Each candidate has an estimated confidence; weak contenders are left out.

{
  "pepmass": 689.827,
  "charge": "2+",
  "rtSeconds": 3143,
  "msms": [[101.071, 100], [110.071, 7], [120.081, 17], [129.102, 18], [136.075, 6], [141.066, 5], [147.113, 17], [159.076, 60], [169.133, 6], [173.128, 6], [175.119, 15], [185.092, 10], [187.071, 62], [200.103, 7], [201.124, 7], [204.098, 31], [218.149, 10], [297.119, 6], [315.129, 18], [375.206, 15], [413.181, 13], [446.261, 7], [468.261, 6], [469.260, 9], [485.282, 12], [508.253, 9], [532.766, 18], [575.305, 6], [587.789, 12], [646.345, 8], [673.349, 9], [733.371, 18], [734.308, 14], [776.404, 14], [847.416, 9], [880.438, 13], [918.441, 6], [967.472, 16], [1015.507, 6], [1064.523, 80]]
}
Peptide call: DAQPSFSAEDIAK
Assignment confidence: 0.99
Next best: none in contention
Modified residues: none | Elemental formula: C59H91N15O23 | Explained intensity: 72% | Protein's organism: Homo sapiens | Neutral mass: 1377.639 Da
Explained peaks:
| m/z | ion |
|---|---|
| 147.113 | y1 +K |
| 218.149 | y2 +A |
| 446.261 | y4 +DI |
| 575.305 | y5 +E |
| 646.345 | y6 +A |
| 733.371 | y7 +S |
| 880.438 | y8 +F |
| 967.472 | y9 +S |
| 1064.523 | y10 +P |
| 532.766 | y10++ |
| 187.071 | b2 +DA |
| 315.129 | b3 +Q |
| 129.102 | y1-H2O |
| 201.124 | y2-NH3 |
| 587.789 | y11-H2O++ |
| 297.119 | b3-H2O |
| 159.076 | a2 |
| 185.092 | internal PS |
| 200.103 | internal AQ |
| 101.071 | Imm-Q |
| 120.081 | Imm-F |

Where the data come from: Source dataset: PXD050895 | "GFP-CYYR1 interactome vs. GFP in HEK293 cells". The sample is from Homo sapiens. Sample details: strain: HEK293; material: cell lysate; extract: GFP-Trap affinity pull-down. Enzyme: trypsin. Precursors were fragmented using HCD; instrument: Q Exactive HF-X.